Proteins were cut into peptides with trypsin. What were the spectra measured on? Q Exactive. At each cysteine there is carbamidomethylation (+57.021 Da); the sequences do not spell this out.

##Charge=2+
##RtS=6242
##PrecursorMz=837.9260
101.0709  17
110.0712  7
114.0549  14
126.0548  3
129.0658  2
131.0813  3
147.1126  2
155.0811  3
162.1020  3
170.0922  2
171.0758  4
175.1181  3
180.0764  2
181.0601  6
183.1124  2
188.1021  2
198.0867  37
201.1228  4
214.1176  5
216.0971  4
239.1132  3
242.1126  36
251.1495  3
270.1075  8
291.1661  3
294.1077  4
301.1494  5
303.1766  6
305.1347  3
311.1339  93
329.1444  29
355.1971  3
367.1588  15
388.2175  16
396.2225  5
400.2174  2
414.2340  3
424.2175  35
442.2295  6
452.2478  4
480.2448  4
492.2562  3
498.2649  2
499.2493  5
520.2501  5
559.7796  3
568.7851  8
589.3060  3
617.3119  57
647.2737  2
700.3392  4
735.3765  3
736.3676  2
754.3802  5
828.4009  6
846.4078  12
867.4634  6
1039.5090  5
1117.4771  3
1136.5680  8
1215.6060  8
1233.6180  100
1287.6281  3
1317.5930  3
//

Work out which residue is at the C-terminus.
Lysine (K).

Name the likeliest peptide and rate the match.
[Acetyl]-AQSIPPGDIHTQPGSK (98%)

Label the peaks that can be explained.
immonium Q at 101.0709; immonium H at 110.0712; b1 at 114.0549; y1 at 147.1126; internal PG at 155.0811; internal SI-H2O at 183.1124; internal QS-CO at 188.1021; internal QS-H2O at 198.0867; internal SI at 201.1228; a2 at 214.1176; internal QS at 216.0971; internal HT at 239.1132; b2 at 242.1126; internal IH at 251.1495; internal PGD at 270.1075; y3 at 291.1661; a3 at 301.1494; b3-H2O at 311.1339; b3 at 329.1444; internal PPGD at 367.1588; y4 at 388.2175; a4 at 414.2340; b4-H2O at 424.2175; b4 at 442.2295; internal PPGDI at 480.2448; y5-H2O at 498.2649; y5-NH3 at 499.2493; internal PGDIH at 520.2501; y11-H2O++ at 559.7796; y11++ at 568.7851; y12++ at 617.3119; y7-H2O at 736.3676; y7 at 754.3802; y8 at 867.4634; y10 at 1039.5090; y11 at 1136.5680; y12-H2O at 1215.6060; y12 at 1233.6180; b12 at 1287.6281

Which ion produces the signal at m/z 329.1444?
m/z 329.1444 is labelled b3, which refers to the first 3 residues (AQS), charge 1+.

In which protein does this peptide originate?
Major sperm protein (A0A5S6PMP6), residues 2 to 17.

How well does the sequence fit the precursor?
The error is +0.1 ppm relative to the theoretical m/z of 837.9259.